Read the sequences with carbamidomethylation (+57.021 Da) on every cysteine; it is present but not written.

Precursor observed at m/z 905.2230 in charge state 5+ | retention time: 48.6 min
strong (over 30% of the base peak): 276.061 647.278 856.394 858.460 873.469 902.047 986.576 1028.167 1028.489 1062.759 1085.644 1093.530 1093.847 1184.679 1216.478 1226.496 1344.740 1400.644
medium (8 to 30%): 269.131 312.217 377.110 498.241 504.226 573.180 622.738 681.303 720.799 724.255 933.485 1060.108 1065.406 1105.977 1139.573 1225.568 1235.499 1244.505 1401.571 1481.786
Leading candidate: CDTCSQQHQVPVPGKPGGHGIHCEVCDHCVVLLLDDLER, 0.60 / something unlisted, 0.40
Assigned peaks: 276.061 [b2] | 377.110 [b3] | 622.738 [b10(2+)] | 720.799 [b12(2+)] | 873.469 [y7] | 1028.167 [y27(3+)] | 1060.108 [b28(3+)] | 1093.530 [y29(3+)] | 1184.679 [y10] | 1344.740 [y11] | 1400.644 [y24(2+)] | 1481.786 [y12]

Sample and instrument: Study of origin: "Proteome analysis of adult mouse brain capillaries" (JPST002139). Biological source: Mus musculus. Conditions of this sample: time: adult. The sample was digested using trypsin. Which instrument? TripleTOF 5600.